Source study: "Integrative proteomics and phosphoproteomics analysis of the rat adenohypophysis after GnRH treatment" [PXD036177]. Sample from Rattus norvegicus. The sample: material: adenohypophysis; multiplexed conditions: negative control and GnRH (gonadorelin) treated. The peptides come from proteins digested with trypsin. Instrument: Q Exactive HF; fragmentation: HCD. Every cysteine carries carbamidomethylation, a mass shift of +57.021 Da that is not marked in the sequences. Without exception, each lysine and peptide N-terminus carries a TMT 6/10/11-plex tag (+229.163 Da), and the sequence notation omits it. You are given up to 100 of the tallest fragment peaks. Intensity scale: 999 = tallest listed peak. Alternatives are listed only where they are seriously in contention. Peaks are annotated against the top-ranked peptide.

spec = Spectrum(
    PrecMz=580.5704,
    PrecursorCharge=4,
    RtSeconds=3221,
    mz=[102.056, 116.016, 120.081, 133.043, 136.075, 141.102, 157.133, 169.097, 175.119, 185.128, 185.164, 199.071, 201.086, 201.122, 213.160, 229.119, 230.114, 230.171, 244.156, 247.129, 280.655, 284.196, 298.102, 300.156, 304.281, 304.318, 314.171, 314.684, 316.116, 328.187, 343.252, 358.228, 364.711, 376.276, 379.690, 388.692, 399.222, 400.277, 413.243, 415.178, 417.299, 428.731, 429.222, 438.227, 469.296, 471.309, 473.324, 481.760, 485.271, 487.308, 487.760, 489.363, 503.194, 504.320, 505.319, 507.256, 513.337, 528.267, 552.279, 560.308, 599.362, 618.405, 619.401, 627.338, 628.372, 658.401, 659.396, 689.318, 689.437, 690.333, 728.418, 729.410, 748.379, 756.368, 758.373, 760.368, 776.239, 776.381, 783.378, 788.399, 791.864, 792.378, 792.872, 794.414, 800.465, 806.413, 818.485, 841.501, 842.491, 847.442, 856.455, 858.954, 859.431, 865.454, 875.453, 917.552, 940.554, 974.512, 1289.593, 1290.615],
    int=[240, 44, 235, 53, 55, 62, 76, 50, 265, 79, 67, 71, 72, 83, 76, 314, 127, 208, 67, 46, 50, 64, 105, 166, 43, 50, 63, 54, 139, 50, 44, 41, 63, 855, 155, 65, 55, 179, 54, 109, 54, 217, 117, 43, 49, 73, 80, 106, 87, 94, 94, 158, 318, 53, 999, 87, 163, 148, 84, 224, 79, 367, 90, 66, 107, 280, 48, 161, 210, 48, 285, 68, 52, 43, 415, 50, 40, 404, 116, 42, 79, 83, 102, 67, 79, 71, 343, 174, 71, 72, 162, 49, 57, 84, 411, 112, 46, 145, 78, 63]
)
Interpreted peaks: {"y1 +K": 376.28, "y2 +E": 505.32, "y3 +L": 618.41, "y4 +A": 689.44, "y5 +E": 818.49, "y6 +V": 917.55, "b2 +GL": 400.28, "b3 +C": 560.31, "b5 +ES": 776.38, "b6 +V": 875.45, "b7 +V": 974.51, "y2-H2O": 487.31, "y2-H2O(2+)": 244.16, "y5-H2O": 800.47, "b5-H2O": 758.37, "int(EAD-H2O)": 298.10, "int(VEA)": 300.16, "int(EAL)": 314.17, "int(EAD)": 316.12, "int(VVE)": 328.19, "int(VVEA)": 399.22, "int(LVEA)": 413.24, "imm. E": 102.06, "imm. C(cam)": 133.04, "cleaved tag": 230.17}
First choice: GLCESVVEADLVEALEK (confident)
Mods: only the fixed ones; Monoisotopic mass: 2318.2445 Da; Precursor error: +3.4 ppm; Intensity explained: 46%; Cleavages seen: 11 of 16; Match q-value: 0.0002; Precursor neutral mass: 2318.252 Da